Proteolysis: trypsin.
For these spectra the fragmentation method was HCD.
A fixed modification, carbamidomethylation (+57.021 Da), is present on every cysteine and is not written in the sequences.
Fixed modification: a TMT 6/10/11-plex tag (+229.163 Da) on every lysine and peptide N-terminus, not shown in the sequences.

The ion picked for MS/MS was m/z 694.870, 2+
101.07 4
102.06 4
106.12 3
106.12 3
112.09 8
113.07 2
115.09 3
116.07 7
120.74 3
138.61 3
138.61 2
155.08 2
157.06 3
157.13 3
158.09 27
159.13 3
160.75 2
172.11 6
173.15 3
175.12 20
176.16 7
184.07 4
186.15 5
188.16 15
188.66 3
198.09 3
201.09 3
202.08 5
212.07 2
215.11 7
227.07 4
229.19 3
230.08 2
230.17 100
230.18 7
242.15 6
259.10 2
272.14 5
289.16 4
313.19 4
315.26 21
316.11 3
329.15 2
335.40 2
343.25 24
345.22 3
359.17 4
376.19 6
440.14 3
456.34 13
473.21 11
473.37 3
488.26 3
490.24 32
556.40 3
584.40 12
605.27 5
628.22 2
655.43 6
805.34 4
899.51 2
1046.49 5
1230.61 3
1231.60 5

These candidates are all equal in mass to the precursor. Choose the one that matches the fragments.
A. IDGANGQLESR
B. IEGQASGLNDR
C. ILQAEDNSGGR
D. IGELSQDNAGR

Candidate C. Matched b and y ions stand at 3 for A, 3 for B, 12 for C and 3 for D.

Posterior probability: 99%
Assignments:
175.12: y1+
289.16: y3+
376.19: y4+
490.24: y5+
605.27: y6+
805.34: y8+
1046.49: y10+
343.25: b1+
456.34: b2+
584.40: b3+
655.43: b4+
899.51: b6+
158.09: y1-NH3+
215.11: y2-NH3+
272.14: y3-NH3+
359.17: y4-NH3+
473.21: y5-NH3+
315.26: a1+
556.40: a3+
184.07: int(NS-H2O)
201.09: int(AE)
202.08: int(NS)
230.08: int(DN)
242.15: int(LQ)
259.10: int(NSG)
313.19: int(LQA)
316.11: int(AED)
329.15: int(QAE)
101.07: Imm-Q
102.06: Imm-E
112.09: Imm-R-NH3
230.17: cleaved tag